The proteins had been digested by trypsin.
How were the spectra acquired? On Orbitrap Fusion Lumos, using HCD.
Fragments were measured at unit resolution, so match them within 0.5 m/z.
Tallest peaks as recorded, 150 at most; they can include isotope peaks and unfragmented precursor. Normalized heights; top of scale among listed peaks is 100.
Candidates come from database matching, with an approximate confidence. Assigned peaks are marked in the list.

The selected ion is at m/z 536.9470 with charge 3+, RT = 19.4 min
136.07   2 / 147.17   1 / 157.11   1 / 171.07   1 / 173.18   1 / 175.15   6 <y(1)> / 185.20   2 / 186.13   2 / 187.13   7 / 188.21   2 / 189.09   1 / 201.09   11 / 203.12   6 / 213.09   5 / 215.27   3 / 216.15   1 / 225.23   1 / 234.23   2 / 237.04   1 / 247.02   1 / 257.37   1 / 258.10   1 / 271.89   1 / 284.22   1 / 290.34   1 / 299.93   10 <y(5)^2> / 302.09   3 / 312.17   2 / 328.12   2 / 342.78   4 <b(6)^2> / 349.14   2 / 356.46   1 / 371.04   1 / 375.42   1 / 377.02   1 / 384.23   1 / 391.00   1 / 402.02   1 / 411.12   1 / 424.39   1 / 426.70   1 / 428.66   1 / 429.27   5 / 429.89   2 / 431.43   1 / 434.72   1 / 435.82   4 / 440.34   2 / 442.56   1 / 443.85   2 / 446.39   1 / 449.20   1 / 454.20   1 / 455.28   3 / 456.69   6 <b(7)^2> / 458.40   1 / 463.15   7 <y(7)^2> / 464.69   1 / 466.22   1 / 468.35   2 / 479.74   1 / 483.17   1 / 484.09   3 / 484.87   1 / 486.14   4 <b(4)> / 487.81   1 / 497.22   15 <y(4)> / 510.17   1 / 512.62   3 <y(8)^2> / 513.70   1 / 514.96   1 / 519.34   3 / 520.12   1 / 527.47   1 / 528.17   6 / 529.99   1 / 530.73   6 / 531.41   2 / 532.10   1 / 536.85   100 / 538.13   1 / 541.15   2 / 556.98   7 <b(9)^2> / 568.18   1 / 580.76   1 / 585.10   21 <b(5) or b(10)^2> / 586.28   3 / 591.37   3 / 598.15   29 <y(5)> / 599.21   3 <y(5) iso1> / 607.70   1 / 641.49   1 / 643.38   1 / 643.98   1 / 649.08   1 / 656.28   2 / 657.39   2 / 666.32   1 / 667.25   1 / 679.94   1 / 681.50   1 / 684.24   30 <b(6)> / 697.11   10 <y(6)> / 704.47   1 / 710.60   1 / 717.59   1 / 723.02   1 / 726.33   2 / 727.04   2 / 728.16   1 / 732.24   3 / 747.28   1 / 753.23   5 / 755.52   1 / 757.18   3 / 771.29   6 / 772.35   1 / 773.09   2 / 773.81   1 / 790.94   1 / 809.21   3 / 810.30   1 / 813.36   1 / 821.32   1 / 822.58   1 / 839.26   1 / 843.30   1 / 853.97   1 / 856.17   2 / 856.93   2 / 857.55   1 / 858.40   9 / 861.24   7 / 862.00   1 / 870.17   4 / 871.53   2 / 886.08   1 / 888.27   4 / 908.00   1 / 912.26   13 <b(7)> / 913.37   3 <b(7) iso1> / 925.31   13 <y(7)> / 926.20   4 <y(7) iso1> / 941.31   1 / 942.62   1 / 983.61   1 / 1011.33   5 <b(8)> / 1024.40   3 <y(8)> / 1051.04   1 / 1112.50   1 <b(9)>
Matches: {"RVETVVC[+125.0477]VTGQHR": 0.99}
Molecular formula: C67H113N23O21S
Precursor error: -0.6 ppm
Explained intensity: 37%
Backbone bonds with an ion: 7 of 12
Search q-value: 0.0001
Neutral mass: 1607.819 Da
Order not fixed by the main ion series: R1-T4, G10-H12